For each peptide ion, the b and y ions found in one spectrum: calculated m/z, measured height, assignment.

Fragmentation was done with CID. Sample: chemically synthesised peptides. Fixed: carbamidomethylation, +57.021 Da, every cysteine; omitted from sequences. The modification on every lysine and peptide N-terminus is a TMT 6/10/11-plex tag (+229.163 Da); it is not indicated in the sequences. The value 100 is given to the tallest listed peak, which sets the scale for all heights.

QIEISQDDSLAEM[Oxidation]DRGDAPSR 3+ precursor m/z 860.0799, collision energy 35
358.2288=3 = b1, 379.6988=14 = y7(2+), 430.2408=52 = y4, 600.3555=7 = b3, 710.8279=28 = y13(2+), 713.4395=7 = b4, 768.3414=7 = y14(2+), 989.9422=3 = y18(2+), 1043.5570=48 = b7, 1054.4635=3 = y19(2+)
1074.9995=100 = b17(2+), 1111.0055=10 = y20(2+), 1158.5840=17 = b8, 1202.5604=7 = b20(2+), 1820.8422=3 = b14

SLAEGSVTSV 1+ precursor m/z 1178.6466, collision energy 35
430.2863=13 = b2, 501.3234=31 = b3, 630.3660=62 = b4, 687.3875=33 = b5, 749.3676=1 = y8, 774.4195=95 = b6, 862.4517=2 = y9, 873.4879=100 = b7, 974.5356=91 = b8, 1061.5676=42 = b9

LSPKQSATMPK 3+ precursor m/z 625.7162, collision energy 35
343.2543=23 = b1, 376.2757=19 = y1, 430.2863=23 = b2, 432.2466=7 = y6(2+), 442.8021=14 = b4(2+), 473.3285=100 = y2, 506.8314=40 = b5(2+), 527.3391=2 = b3, 550.3474=37 = b6(2+), 585.8660=40 = b7(2+)
604.3690=91 = y3, 636.3898=58 = b8(2+), 674.9048=2 = y8(2+), 701.9100=60 = b9(2+), 705.4167=28 = y4, 723.4312=65 = y9(2+), 750.4365=9 = b10(2+), 766.9471=84 = y10(2+), 776.4538=12 = y5, 863.4858=12 = y6
991.5444=5 = y7, 1402.8129=7 = b9

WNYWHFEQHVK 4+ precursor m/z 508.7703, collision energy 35
238.1757=1 = y2(2+), 306.7052=12 = y3(2+), 370.7345=5 = y4(2+), 376.2757=100 = y1, 385.2154=23 = y7(3+), 416.2495=1 = b1, 435.2558=5 = y5(2+), 447.2418=9 = y8(3+), 475.3441=62 = y2, 501.5963=1 = y9(3+)
519.9124=37 = b9(3+), 530.2924=17 = b2, 552.9352=24 = b10(3+), 577.3194=99 = y7(2+), 582.2849=11 = b6(2+), 612.4031=9 = y3, 646.8062=61 = b7(2+), 670.3591=9 = y8(2+), 693.3558=42 = b3, 710.8354=83 = b8(2+)
740.4617=6 = y4, 751.8907=2 = y9(2+), 779.3649=45 = b9(2+), 808.9122=1 = y10(2+), 869.5042=4 = y5, 879.4351=19 = b4, 1016.5726=4 = y6

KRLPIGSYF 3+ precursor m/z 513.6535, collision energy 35
166.0863=9 = y1, 329.1496=8 = y2, 372.2682=6 = b2(2+), 428.8103=4 = b3(2+), 477.3367=2 = b4(2+), 533.8787=8 = b5(2+), 562.3894=18 = b6(2+), 605.9055=60 = b7(2+), 683.3399=4 = y6, 687.4371=100 = b8(2+)
796.4240=1 = y7